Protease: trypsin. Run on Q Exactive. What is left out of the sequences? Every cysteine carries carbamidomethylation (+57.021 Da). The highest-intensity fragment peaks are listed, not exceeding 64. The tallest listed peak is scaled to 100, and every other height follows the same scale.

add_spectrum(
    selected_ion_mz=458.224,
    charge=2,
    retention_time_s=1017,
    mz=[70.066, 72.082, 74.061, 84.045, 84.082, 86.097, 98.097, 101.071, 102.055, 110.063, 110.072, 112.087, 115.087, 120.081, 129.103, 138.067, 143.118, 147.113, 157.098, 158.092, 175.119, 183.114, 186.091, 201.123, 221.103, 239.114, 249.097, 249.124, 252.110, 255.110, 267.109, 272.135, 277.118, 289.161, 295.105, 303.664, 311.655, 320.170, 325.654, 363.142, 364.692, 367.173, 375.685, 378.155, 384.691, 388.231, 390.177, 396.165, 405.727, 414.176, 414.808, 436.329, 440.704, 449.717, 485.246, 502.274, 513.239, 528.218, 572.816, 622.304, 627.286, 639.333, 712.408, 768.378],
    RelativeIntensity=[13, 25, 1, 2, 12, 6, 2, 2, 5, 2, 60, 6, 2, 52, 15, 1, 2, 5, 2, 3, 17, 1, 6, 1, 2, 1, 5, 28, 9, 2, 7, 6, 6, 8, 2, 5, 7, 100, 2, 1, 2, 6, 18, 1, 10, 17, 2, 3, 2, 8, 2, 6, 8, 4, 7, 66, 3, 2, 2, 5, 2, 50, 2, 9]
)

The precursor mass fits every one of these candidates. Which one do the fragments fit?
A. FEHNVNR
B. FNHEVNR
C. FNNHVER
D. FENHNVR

A, namely FEHNVNR.

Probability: 99%
Peak identities: 175.12 (y1); 289.16 (y2); 388.23 (y3); 502.27 (y4); 639.33 (y5); 320.17 (y5++); 768.38 (y6); 384.69 (y6++); 277.12 (b2); 414.18 (b3); 528.22 (b4); 627.29 (b5); 158.09 (y1-NH3); 272.14 (y2-NH3); 485.25 (y4-NH3); 622.30 (y5-NH3); 311.66 (y5-NH3++); 375.69 (y6-H2O++); 396.17 (b3-H2O); 249.12 (a2); 449.72 (p-NH3++); 239.11 (internal EH-CO); 249.10 (internal EH-H2O); 252.11 (internal HN); 267.11 (internal EH); 72.08 (imm(V)); 84.05 (imm(E-H2O)); 102.06 (imm(E)); 110.07 (imm(H)); 112.09 (imm(R-NH3)); 120.08 (imm(F))